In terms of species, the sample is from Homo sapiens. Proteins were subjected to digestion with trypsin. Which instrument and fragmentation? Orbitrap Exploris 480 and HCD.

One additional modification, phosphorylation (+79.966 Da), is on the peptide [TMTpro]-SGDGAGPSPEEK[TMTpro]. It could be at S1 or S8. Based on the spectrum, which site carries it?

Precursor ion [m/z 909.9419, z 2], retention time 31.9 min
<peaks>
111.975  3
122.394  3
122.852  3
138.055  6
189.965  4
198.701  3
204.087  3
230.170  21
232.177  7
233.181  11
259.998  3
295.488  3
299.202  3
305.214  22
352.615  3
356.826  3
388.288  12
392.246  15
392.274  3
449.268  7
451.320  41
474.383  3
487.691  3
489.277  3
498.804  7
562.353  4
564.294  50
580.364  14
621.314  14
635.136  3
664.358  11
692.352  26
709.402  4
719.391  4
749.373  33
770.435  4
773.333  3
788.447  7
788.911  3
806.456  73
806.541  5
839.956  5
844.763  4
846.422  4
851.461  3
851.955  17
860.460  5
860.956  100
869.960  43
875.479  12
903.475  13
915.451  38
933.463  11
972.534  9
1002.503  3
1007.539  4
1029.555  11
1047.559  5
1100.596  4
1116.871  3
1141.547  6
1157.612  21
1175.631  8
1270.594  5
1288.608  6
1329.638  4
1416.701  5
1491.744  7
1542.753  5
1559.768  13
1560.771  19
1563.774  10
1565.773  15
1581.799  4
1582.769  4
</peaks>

The ions b3 at 564.294, b5 at 692.352 and b6 at 749.373 fit S8 and not S1. The modified site is S8, giving [TMTpro]-SGDGAGPS[Phospho]PEEK[TMTpro].

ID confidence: 99%
Annotated peaks: whole tag (305.214), b1 (392.246), b2 (449.268), y1 (451.320), y2-H2O (562.353), b3 (564.294), y2 (580.364), b4 (621.314), a5 (664.358), b5 (692.352), y3 (709.402), b6 (749.373), y4-H2O (788.447), y4 (806.456), b7 (846.422), precursor-H3PO4^2 (860.956), y5-H3PO4 (875.479), b8-H3PO4 (915.451), y6-H3PO4 (972.534), y7-H3PO4 (1029.555), y8-H3PO4 (1100.596), b10-H3PO4 (1141.547), y9-H3PO4 (1157.612), b11-H3PO4 (1270.594)